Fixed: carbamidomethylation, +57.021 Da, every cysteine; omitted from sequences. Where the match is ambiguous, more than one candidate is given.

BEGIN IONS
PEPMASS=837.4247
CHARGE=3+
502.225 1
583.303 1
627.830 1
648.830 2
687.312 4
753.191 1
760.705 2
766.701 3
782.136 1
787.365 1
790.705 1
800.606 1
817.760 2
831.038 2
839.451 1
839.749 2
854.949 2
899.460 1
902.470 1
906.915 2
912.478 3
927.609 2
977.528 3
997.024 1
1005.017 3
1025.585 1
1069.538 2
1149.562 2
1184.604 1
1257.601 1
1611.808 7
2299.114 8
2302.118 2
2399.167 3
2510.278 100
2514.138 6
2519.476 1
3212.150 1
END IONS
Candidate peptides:
  LVCEGQVLPEMEIHLQTDAK(lac)K (0.30)
  LVCEGQVLPEMEIHLQTDAKK(lac) (0.05)
  something else (0.65)
Observed mass: 2509.252 Da
Fragment assignments (top candidate): 502.225 [b4+], 627.830 [y10++], 687.312 [b6+], 766.701 [y19+++], 899.460 [b8+], 912.478 [y15++], 1005.017 [y17++], 1069.538 [y18++], 1149.562 [y19++], 1611.808 [y13+]

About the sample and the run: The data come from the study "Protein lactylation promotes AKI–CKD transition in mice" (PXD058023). Source organism: Mus musculus. Enzyme used for proteolysis: trypsin. Instrument of acquisition: timsTOF Pro. Note that fragments of known charge are reported as if singly charged.